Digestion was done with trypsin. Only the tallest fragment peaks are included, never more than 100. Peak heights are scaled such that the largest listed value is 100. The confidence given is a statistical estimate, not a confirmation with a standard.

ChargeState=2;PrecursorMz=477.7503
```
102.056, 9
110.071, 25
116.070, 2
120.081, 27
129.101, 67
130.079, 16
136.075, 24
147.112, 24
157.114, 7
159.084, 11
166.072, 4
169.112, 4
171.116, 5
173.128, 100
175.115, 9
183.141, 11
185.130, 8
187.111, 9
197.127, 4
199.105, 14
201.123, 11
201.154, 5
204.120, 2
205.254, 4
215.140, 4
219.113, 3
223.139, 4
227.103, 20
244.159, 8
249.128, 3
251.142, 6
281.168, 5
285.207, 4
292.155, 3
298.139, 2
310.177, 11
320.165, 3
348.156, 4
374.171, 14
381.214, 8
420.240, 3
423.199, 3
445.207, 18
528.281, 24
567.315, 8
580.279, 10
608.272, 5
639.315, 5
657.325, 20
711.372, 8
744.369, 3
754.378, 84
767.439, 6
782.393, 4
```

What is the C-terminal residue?
The residue is lysine (K).

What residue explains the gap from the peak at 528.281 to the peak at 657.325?
A residue mass of 129.043, that of glutamate (E), matches the observed gap of 129.044.

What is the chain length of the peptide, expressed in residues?
The peptide is 8 residues long.

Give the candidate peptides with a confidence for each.
#1 SIPEFAYK (prob. 0.99)

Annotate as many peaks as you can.
102.06  E immonium
120.08  F immonium
129.10  y1-H2O
136.08  Y immonium
147.11  y1
173.13  a2
201.12  b2
219.11  internal FA
227.10  internal PE
310.18  y2
348.16  internal EFA
374.17  internal PEF
381.21  y3
445.21  internal PEFA
528.28  y4
608.27  internal PEFAY
639.32  y5-H2O
657.33  y5
754.38  y6

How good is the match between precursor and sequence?
Error in ppm: +0.2 (calculated m/z 477.7502).